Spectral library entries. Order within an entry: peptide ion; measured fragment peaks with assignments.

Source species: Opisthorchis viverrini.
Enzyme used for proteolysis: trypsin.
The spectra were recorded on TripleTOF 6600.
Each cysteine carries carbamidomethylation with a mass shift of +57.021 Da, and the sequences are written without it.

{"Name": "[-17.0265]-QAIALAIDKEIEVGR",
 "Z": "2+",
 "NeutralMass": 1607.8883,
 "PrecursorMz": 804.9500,
 "mz": [120.081, 175.119, 185.130, 203.101, 232.141, 260.207, 277.119, 296.159, 331.196, 339.197, 344.067, 367.187, 367.197, 415.210, 460.267, 472.190, 474.205, 480.276, 551.325, 552.307, 565.315, 573.329, 588.306, 657.394, 713.924, 748.357, 760.767, 795.441, 799.430, 802.449, 830.477, 871.860, 878.428, 932.486, 933.395, 935.443, 945.461, 945.500, 945.526, 945.560, 948.446, 993.526, 1006.493, 1036.586, 1058.576, 1129.598, 1129.628, 1129.656, 1242.692, 1242.700, 1278.708, 1313.738, 1329.650, 1333.663, 1415.718, 1434.755],
 "relInt": [19, 24, 12, 12, 13, 12, 12, 35, 12, 18, 12, 24, 100, 12, 12, 19, 12, 94, 41, 12, 12, 12, 12, 12, 12, 12, 12, 12, 17, 12, 59, 12, 12, 12, 12, 17, 18, 71, 24, 18, 13, 12, 18, 18, 92, 65, 24, 71, 24, 43, 10, 12, 10, 19, 10, 12],
 "assignment": ["", "y1", "int(AI)", "", "y2", "", "", "b3", "y3", "a4", "", "", "b4", "", "y4", "", "", "b5", "b6", "", "y10²⁺", "y5", "", "y12²⁺", "y13²⁺", "", "", "", "", "", "y7", "", "", "", "", "", "", "y8", "", "", "", "", "", "b10", "y9", "", "y10", "", "", "y11", "b12", "y12", "", "", "", "b14"]}
How sure: confident, 99%

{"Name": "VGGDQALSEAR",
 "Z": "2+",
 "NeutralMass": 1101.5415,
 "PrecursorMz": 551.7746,
 "mz": [129.101, 133.065, 157.101, 214.130, 215.095, 217.086, 239.143, 246.156, 246.195, 329.141, 369.112, 381.149, 385.138, 409.176, 420.938, 457.197, 457.719, 462.230, 489.751, 493.265, 516.275, 528.231, 533.251, 575.317, 626.291, 630.293, 631.348, 643.293, 646.346, 685.330, 720.400, 740.327, 741.350, 845.435, 862.423, 868.448, 889.438, 946.459, 991.447, 1003.475, 1036.458, 1426.709, 1445.659, 1625.816],
 "relInt": [75, 25, 28, 50, 25, 25, 25, 28, 100, 25, 35, 28, 50, 28, 25, 25, 25, 37, 35, 25, 37, 50, 69, 62, 35, 78, 44, 50, 75, 67, 25, 25, 29, 50, 41, 25, 25, 25, 21, 38, 37, 24, 46, 21],
 "assignment": ["a2", "", "b2", "", "", "", "", "y2", "", "b4", "", "", "", "", "", "b5", "", "y4", "", "", "", "b6", "", "y5", "", "", "", "", "y6", "", "", "", "", "", "", "", "y8", "y9", "", "y10", "", "", "", ""]}
How sure: confident, 99%

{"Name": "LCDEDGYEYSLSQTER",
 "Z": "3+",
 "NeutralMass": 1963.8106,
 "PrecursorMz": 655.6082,
 "mz": [136.075, 136.089, 173.130, 233.088, 237.127, 274.112, 346.171, 405.218, 456.147, 464.741, 491.670, 492.748, 533.264, 534.257, 552.209, 603.287, 608.734, 615.295, 620.275, 620.290, 620.307, 620.334, 633.226, 638.305, 649.989, 733.371, 767.368, 790.378, 805.411, 820.364, 820.408, 820.446, 825.311, 853.304, 870.388, 948.291, 955.389, 964.316, 982.332, 982.369, 983.336, 983.471, 983.559, 1094.496, 1095.525, 1111.453, 1112.510, 1214.452, 1225.666, 1232.433],
 "relInt": [69, 18, 18, 11, 11, 12, 7, 12, 7, 7, 7, 12, 18, 18, 12, 15, 16, 24, 26, 29, 100, 18, 11, 14, 11, 71, 11, 14, 10, 28, 33, 26, 10, 48, 6, 7, 11, 11, 15, 29, 41, 82, 7, 8, 13, 7, 22, 33, 7, 15],
 "assignment": ["immonium Y", "", "", "", "", "b2", "", "y3", "", "", "", "", "y4", "", "", "y5-NH3", "", "", "", "", "y5", "", "b5", "y10²⁺", "", "y6", "", "", "", "", "y7", "", "a7", "b7", "", "", "", "b8-H2O", "b8", "", "", "y8", "", "y9-H2O", "y9-NH3", "", "y9", "b10-H2O", "", "b10"]}
How sure: confident, 99%